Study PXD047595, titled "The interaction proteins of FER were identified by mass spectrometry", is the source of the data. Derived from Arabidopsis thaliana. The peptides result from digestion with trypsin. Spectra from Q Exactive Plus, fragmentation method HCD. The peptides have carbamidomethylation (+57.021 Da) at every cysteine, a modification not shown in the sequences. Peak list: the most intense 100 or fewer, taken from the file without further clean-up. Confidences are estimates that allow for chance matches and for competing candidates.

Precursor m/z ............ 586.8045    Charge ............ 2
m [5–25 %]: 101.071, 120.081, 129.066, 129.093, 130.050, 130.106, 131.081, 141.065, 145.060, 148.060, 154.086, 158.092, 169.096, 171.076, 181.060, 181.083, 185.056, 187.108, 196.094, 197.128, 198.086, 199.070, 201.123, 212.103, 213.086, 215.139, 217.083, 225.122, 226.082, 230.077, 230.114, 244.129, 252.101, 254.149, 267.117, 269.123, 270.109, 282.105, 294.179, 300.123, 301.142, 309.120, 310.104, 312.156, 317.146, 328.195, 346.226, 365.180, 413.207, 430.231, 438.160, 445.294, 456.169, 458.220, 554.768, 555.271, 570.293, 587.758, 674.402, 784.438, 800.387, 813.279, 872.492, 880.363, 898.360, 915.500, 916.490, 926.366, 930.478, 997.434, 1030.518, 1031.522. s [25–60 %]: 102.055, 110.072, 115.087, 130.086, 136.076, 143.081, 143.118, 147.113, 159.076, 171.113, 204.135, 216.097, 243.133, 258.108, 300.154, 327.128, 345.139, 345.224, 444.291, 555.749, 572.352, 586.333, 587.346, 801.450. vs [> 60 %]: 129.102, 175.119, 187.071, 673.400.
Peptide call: AADNQTQVGIR (firm)
PTMs: none; Calculated mass: 1171.5945 Da; Specificity: one end was not made by the enzyme
Identified fragments:
175.119,y1
345.224,y3
444.291,y4
572.352,y5
673.400,y6
801.450,y7
915.500,y8
1030.518,y9
143.081,b2
258.108,b3
158.092,y1-17
328.195,y3-17
784.438,y7-17
115.087,a2
230.114,a3
101.071,imm. Q
346.226,y3 isotope
445.294,y4 isotope
674.402,y6 isotope
1031.522,y9 isotope